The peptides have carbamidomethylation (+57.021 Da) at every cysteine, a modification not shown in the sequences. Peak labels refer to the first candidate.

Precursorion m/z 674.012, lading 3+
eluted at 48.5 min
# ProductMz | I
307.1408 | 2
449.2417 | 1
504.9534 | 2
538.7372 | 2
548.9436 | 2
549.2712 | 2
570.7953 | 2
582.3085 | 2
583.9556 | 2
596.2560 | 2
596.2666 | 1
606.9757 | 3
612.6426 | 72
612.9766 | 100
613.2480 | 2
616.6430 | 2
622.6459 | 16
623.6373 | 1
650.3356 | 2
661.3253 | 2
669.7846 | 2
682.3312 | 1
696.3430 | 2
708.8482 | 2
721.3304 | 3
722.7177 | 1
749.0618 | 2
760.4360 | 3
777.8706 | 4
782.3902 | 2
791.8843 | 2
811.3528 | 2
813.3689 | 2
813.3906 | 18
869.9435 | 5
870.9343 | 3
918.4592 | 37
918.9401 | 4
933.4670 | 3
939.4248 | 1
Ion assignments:
307.1408 y2+
538.7372 y9++
549.2712 y4+
596.2560 y10++
612.6426 y16+++
612.9766 y16+++ isotope
650.3356 y17+++
696.3430 y5+
721.3304 y12++
777.8706 y13++
811.3528 y6+
813.3906 y14++
869.9435 y15++
918.4592 y16++
939.4248 y8+
Putative peptide: AIPIALHLDHGADFEICK
ID confidence: 99%
Modifications: only the fixed ones
Cleavages seen: 13 of 17
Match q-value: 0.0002
Protein: Fructose-bisphosphate aldolase class 2 (NEF87_000622, A0ABY6HN82)
Protein's organism: Candidatus Lokiarchaeum

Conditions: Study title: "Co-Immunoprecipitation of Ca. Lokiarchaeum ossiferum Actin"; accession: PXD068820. organism=Candidatus Lokiarchaeum ossiferum. Sample conditions: material: formaldehyde-crosslinked cell lysate; treatment: IgG beads (control); extract: immunoprecipitation, on-bead digest. Proteolytic enzyme: trypsin. Instrument: timsTOF HT.